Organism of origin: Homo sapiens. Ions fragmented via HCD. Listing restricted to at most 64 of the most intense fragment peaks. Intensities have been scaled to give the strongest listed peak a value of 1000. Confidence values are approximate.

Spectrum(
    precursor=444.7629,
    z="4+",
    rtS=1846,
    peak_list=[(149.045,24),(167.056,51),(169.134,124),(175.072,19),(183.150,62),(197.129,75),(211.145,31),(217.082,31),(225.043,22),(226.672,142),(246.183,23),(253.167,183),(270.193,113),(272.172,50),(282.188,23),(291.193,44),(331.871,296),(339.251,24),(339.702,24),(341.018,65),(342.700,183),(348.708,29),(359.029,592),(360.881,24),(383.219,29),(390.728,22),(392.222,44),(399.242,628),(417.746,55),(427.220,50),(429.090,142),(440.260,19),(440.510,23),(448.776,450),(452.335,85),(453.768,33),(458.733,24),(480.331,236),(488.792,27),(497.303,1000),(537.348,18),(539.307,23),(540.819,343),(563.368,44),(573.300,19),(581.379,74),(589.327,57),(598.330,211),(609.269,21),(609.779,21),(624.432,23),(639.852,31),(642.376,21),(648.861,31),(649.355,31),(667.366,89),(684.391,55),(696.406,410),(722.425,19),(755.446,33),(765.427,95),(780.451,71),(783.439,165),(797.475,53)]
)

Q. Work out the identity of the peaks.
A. 497.303 (y9²⁺); 399.242 (y7²⁺); 448.776 (y8²⁺); 696.406 (b6); 540.819 (y10²⁺); 331.871 (y9³⁺); 480.331 (b4); 598.330 (y11²⁺); 342.700 (y6²⁺); 253.167 (b2-NH3); 783.439 (b7); 169.134 (internal PV-CO); 270.193 (b2); 765.427 (b7-H2O); 667.366 (y6-NH3); 452.335 (a4); 197.129 (internal PV); 581.379 (b5); 780.451 (y7-NH3); 183.150 (internal PI-CO); 589.327 (y11-H2O²⁺); 684.391 (y6); 797.475 (y7); 272.172 (y2); 427.220 (internal PITD); 563.368 (b5-H2O); 392.222 (b7²⁺); 291.193 (b5²⁺); 755.446 (a7); 211.145 (internal PI); 217.082 (internal TD); 648.861 (y12²⁺); 639.852 (y12-H2O²⁺); 348.708 (b6²⁺); 383.219 (b7-H2O²⁺); 488.792 (y9-NH3²⁺); 339.251 (a3); 360.881 (y10³⁺); 339.702 (b6-H2O²⁺); 539.307 (y4-NH3); 440.510 (parent-NH3⁴⁺); 282.188 (b5-H2O²⁺); 390.728 (y7-NH3²⁺); 440.260 (parent-H2O⁴⁺)

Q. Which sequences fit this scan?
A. LRPITDSPVLGAQRPR (prob. 99%)

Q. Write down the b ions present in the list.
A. b2, b4, b5, b6 and b7.

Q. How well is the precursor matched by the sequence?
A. From the calculated m/z, 444.7614, an error of +3.3 ppm follows.